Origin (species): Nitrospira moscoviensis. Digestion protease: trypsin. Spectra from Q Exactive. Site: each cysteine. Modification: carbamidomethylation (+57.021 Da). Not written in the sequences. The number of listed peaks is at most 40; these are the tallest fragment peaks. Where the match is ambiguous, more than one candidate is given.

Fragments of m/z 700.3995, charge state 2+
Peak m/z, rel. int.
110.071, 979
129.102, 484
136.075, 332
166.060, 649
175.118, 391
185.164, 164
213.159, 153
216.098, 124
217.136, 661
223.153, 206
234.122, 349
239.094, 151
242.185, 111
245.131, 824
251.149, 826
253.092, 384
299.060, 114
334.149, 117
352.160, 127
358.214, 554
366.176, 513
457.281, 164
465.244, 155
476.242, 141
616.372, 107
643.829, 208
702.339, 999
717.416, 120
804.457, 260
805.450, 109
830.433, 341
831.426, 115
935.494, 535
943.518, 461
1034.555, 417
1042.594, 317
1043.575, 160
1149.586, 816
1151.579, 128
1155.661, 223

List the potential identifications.
MIIVLKPEATER (near certain)

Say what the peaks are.
702.339 [y6], 245.131 [b2], 217.136 [a2], 358.214 [b3], 943.518 [y8], 175.118 [y1], 830.433 [y7], 1042.594 [y9], 1155.661 [y10], 457.281 [b4], 476.242 [y4]
Probable co-eluting peptide: IHDVMSTGVLTAR, 2+, precursor 700.37. Ions: 251.149 [b2], 366.176 [b3], 465.244 [b4], 616.372 [y6], 804.457 [y8], 935.494 [y9], 1034.555 [y10], 1149.586 [y11]